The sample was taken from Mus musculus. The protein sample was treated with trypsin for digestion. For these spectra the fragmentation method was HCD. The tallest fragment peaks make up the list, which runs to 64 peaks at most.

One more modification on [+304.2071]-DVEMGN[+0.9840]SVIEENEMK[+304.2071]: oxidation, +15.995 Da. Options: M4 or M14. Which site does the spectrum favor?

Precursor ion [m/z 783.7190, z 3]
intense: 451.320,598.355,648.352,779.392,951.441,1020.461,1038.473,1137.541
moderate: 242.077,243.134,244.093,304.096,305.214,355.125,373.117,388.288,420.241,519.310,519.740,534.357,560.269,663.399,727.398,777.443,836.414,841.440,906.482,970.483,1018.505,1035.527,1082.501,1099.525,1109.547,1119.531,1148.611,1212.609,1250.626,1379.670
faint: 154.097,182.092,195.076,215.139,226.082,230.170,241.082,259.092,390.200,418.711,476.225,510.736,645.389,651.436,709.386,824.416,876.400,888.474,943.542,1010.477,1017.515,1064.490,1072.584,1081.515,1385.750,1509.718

The modified residue is M14: [+304.2071]-DVEMGN[+0.9840]SVIEENEM[+15.9949]K[+304.2071]. When tested against b6 at 951.441, b7 at 1038.473 and b8 at 1137.541, the placement at M14 holds and the placement at M4 does not.

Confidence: 99%
Labelled peaks: 215.139 = int. IE-CO, 226.082 = int. EN-H2O, 241.082 = int. EE-H2O, 243.134 = int. IE, 244.093 = int. EN, 259.092 = int. EE, 304.096 = int. MGN[+0.9840], 305.214 = tag ion, 420.241 = b1, 451.320 = y1, 519.310 = b2, 534.357 = y2-CH4SO, 598.355 = y2, 648.352 = b3, 663.399 = y3-CH4SO, 709.386 = y3-H2O, 727.398 = y3, 777.443 = y4-CH4SO, 779.392 = b4, 824.416 = y4-NH3, 836.414 = b5, 841.440 = y4, 906.482 = y5-CH4SO, 951.441 = b6, 970.483 = y5, 1010.477 = a7, 1020.461 = b7-H2O, 1035.527 = y6-CH4SO, 1038.473 = b7, 1081.515 = y6-H2O, 1082.501 = y6-NH3, 1099.525 = y6, 1109.547 = a8, 1119.531 = b8-H2O, 1137.541 = b8, 1148.611 = y7-CH4SO, 1212.609 = y7, 1250.626 = b9, 1379.670 = b10